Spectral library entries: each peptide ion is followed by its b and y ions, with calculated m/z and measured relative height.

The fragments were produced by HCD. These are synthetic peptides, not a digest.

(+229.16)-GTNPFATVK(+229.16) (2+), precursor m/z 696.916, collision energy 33
- [287.192,170] b1
- [376.276,700] y1
- [388.239,300] b2
- [446.279,40] y6 2+
- [475.344,260] y2
- [502.282,1000] b3
- [576.392,400] y3
- [599.335,80] b4
- [647.429,340] y4
- [746.403,230] b5
- [794.497,120] y5
- [817.441,290] b6
- [891.550,770] y6
- [918.488,270] b7
- [1005.593,170] y7
- [1017.557,210] b8
- [1106.641,60] y8

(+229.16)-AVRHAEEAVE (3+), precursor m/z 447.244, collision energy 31
- [148.060,440] y1
- [247.129,50] y2
- [347.222,10] b4 2+
- [382.740,10] b5 2+
- [447.261,80] b6 2+
- [511.783,530] b7 2+
- [547.301,1000] b8 2+
- [596.835,220] b9 2+
- [1093.595,20] b8

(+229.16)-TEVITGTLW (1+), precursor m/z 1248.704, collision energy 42
- [205.097,10] y1
- [331.218,170] b1
- [460.260,1000] b2
- [559.329,410] b3
- [672.413,130] b4
- [773.461,50] b5
- [830.482,40] b6

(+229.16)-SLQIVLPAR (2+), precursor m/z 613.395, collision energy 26
- [175.119,550] y1
- [317.202,280] b1
- [343.209,320] y3
- [430.286,210] b2
- [456.293,170] y4
- [555.361,200] y5
- [558.345,260] b3
- [668.445,160] y6
- [671.429,390] b4
- [770.497,590] b5
- [796.504,340] y7
- [883.581,1000] b6
- [909.588,250] y8
- [1051.671,330] b8

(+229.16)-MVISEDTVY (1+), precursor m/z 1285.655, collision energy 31
- [361.211,480] b1
- [460.279,860] b2
- [573.363,640] b3
- [660.395,290] b4
- [789.438,270] b5
- [904.465,1000] b6
- [1005.512,610] b7
- [1104.581,300] b8

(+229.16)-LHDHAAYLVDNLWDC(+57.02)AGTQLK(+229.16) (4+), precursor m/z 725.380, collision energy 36
- [343.254,60] b1
- [366.703,220] b4 2+
- [376.276,760] y1
- [402.222,320] b5 2+
- [437.740,650] b6 2+
- [480.313,50] b2
- [489.360,740] y2
- [493.591,30] b11 3+
- [503.781,30] y7 2+
- [519.272,850] b7 2+
- [575.814,700] b8 2+
- [595.340,230] b3
- [617.418,340] y3
- [625.348,250] b9 2+
- [682.862,740] b10 2+
- [718.466,150] y4
- [732.399,140] b4
- [739.883,1000] b11 2+
- [775.488,540] y5
- [796.425,490] b12 2+
- [803.436,140] b5
- [846.525,150] y6
- [874.473,180] b6
- [946.978,70] b14 2+
- [1006.555,100] y7
- [1037.537,120] b7
- [1121.582,140] y8
- [1150.621,90] b8
- [1249.689,30] b9
- [1364.716,30] b10

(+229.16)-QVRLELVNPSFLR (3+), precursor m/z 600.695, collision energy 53
- [120.081,1000] F immonium
- [175.119,780] y1
- [288.203,120] y2
- [307.203,240] b3 2+
- [358.229,870] b1
- [363.745,30] b4 2+
- [367.203,20] y6 2+
- [428.266,690] b5 2+
- [435.271,80] y3
- [457.297,350] b2
- [484.808,180] b6 2+
- [522.303,110] y4
- [534.342,90] b7 2+
- [613.398,50] b3
- [619.356,170] y5
- [726.482,20] b4
- [733.399,70] y6
- [813.482,50] b12 2+
- [832.468,30] y7
- [855.525,170] b5
- [945.552,30] y8
- [968.609,70] b6
- [1067.677,20] b7
- [1074.594,10] y9
- [1181.720,40] b8
- [1187.678,10] y10

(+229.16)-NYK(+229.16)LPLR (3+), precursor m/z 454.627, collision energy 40
- [175.119,1000] y1
- [288.203,20] y2
- [344.213,320] b1
- [385.256,250] y3
- [428.303,40] y5 2+
- [432.771,990] b3 2+
- [489.313,650] b4 2+
- [498.340,130] y4
- [507.276,130] b2
- [509.834,80] y6 2+
- [537.839,50] b5 2+
- [855.598,10] y5
- [864.534,40] b3
- [1018.661,10] y6

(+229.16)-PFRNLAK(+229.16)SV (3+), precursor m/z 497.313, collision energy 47
- [118.086,205] y1
- [205.118,216] y2
- [315.700,534] b3 2+
- [327.223,91] b1
- [372.721,352] b4 2+
- [464.782,136] b6 2+
- [474.291,1000] b2
- [562.376,716] y3
- [582.359,68] y8 2+
- [630.393,80] b3
- [633.413,739] y4
- [744.435,170] b4
- [746.497,114] y5
- [857.519,114] b5
- [860.540,125] y6
- [928.557,330] b6

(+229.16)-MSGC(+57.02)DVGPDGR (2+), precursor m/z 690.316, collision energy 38
- [175.119,90] y1
- [232.140,1000] y2
- [347.167,10] y3
- [361.211,160] b1
- [444.220,20] y4
- [448.243,70] b2
- [501.242,80] y5
- [505.264,40] b3
- [600.310,490] y6
- [665.295,50] b4
- [715.337,20] y7
- [780.322,640] b5
- [875.368,10] y8
- [879.390,110] b6
- [932.389,40] y9
- [936.412,110] b7
- [1019.421,110] y10
- [1148.491,170] b9

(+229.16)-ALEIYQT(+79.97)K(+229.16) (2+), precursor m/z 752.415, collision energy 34
- [301.207,470] b1
- [376.276,1000] y1
- [414.291,350] b2
- [543.334,750] b3
- [656.418,500] b4
- [819.481,300] b5
- [947.540,180] b6

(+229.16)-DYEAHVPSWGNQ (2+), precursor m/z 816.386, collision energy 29
- [147.076,130] y1
- [261.119,90] y2
- [318.141,60] y3
- [345.197,300] b1
- [472.737,240] b6 2+
- [504.220,150] y4
- [508.260,50] b2
- [521.264,40] b7 2+
- [564.780,90] b8 2+
- [591.252,30] y5
- [637.303,250] b3
- [657.819,20] b9 2+
- [688.305,700] y6
- [708.340,560] b4
- [787.373,70] y7
- [845.399,1000] b5
- [944.468,580] b6
- [1128.552,20] b8